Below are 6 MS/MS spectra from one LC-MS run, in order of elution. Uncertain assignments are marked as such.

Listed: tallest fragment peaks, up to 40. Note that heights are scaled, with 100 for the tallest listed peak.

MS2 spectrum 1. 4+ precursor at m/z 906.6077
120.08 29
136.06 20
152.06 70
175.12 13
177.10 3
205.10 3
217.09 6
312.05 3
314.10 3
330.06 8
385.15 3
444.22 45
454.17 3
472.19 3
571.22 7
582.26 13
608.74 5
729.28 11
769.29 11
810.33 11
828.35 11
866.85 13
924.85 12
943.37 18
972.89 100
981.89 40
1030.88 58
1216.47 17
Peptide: DSGHGSTSVDSEGFSIPDTGSHC[+57.0215]SSEYAASS[+79.9663]PGDR [more likely than not] or DSGHGSTSVDSEGFSIPDTGSHC[+57.0215]SSEYAAS[+79.9663]SPGDR [less likely]
The site of the modification is ambiguous.
Organism: Homo sapiens
Ion assignments, assuming the first: 120.08 immonium F, 175.12 y1, 177.10 int. GF-28, 205.10 int. GF, 444.22 y4, 454.17 b5, 472.19 b10(2+), 571.22 b12-18(2+), 608.74 b13(2+), 729.28 b8, 769.29 y7, 810.33 b9-18, 828.35 b9, 924.85 y17(2+), 943.37 b10, 981.89 y19-98(2+), 1030.88 y19(2+), 1216.47 b13

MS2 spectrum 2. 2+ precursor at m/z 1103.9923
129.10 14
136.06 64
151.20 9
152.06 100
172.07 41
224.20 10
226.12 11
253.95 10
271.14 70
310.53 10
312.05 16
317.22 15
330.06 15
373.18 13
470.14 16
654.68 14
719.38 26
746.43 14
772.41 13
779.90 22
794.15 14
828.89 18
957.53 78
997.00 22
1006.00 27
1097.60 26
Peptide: GNVFSS[+79.9663]PTAAGT[+79.9663]PNKETAGLK [more likely than not] or GNVFS[+79.9663]SPTAAGT[+79.9663]PNKETAGLK [less likely]
The site of the modification is ambiguous.
Organism: Homo sapiens
Ion assignments, assuming the first: 129.10 y1-18, 172.07 b2, 271.14 b3, 317.22 y3, 719.38 y15-98(2+), 746.43 y7, 957.53 y9, 1097.60 y11-98

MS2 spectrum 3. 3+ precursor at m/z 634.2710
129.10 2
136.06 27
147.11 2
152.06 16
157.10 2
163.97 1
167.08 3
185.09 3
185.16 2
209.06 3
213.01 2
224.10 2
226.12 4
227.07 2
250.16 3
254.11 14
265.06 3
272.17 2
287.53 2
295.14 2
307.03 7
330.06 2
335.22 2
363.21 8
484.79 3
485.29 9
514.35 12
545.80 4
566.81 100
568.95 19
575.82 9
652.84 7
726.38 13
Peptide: S[+79.9663]PSFGDPQLS[+79.9663]PEARPR [more likely than not] or SPS[+79.9663]FGDPQLS[+79.9663]PEARPR [less likely]
The site of the modification is ambiguous.
Organism: Homo sapiens
Ion assignments, assuming the first: 157.10 int. PS-28, 167.08 b2-98, 185.09 int. PS, 226.12 int. PQ, 250.16 y4(2+), 254.11 b3-98, 265.06 b2, 272.17 y2, 363.21 y6(2+), 566.81 y10-98(2+), 652.84 y12-98(2+), 726.38 y13-98(2+)

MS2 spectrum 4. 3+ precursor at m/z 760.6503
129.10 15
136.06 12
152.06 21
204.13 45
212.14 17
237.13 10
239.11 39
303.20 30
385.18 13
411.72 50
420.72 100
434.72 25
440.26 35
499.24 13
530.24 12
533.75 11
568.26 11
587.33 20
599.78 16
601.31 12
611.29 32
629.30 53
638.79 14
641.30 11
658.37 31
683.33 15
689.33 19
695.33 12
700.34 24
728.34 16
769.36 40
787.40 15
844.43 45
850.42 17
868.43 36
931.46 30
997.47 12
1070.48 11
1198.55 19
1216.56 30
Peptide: HTFSGVAS[+79.9663]VES[+79.9663]SSGEAFHVGK [about even] or HTFSGVAS[+79.9663]VESS[+79.9663]SGEAFHVGK [about even]
The site of the modification is ambiguous.
Organism: Bos taurus
Ion assignments, assuming the first: 129.10 y1-18, 204.13 y2, 237.13 int. HV, 239.11 b2, 303.20 y3, 385.18 b8-98(2+), 434.72 b9-98(2+), 440.26 y4, 499.24 b10-98(2+), 530.24 b5, 587.33 y5, 601.31 a6, 611.29 b6-18, 629.30 b6, 658.37 y6, 700.34 b7, 769.36 b8-98, 844.43 y8, 868.43 b9-98, 931.46 y9, 997.47 b10-98, 1216.56 y12-98

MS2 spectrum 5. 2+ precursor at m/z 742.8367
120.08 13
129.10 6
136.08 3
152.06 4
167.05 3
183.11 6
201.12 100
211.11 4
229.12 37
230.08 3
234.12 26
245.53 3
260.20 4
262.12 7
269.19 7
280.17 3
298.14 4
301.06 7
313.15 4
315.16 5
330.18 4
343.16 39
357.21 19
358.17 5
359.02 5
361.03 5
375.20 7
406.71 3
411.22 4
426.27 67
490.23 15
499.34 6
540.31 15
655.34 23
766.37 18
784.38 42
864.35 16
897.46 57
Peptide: DLNFLEDNPS[+79.9663]LK [almost certain]
Elemental formula: C62H98N15O25P; Monoisotopic mass: 1483.6596 Da; Organism: Homo sapiens
Ion assignments: 120.08 immonium F, 129.10 y1-18, 201.12 a2, 211.11 b2-18, 229.12 b2, 230.08 int. DN, 234.12 int. NF-28, 260.20 y2, 262.12 int. NF, 315.16 a3, 343.16 b3, 375.20 int. LNF, 426.27 y4-98, 490.23 b4, 540.31 y5-98, 655.34 y6-98, 784.38 y7-98, 864.35 y7-18, 897.46 y8-98

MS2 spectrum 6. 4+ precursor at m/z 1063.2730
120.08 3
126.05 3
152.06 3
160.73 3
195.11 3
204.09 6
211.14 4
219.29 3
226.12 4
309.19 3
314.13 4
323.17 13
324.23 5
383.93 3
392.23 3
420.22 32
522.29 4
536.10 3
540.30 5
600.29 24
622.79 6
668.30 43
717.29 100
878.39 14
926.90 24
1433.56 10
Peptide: DTPILLEAPTGLAEGSSLHTPLALPPPQPPQPSC[+57.0215]S[+79.9663]PC[+57.0215]APR [about even] or DTPILLEAPTGLAEGSSLHTPLALPPPQPPQPS[+79.9663]C[+57.0215]SPC[+57.0215]APR [less likely]
The site of the modification is ambiguous.
Ion assignments, assuming the first: 195.11 int. PP, 211.14 int. PI, 226.12 int. PQ, 314.13 b3, 323.17 int. PPQ, 324.23 int. PIL, 420.22 int. PPPQ, 522.29 b5-18, 540.30 b5, 600.29 y5, 668.30 y12-98(2+), 717.29 y12(2+), 926.90 y16(2+), 1433.56 y12

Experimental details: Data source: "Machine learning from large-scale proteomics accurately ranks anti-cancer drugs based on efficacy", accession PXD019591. The sample derives from Homo sapiens. Sample conditions: material: cancer cell line. The sample was digested using trypsin. Spectra from Q Exactive Plus.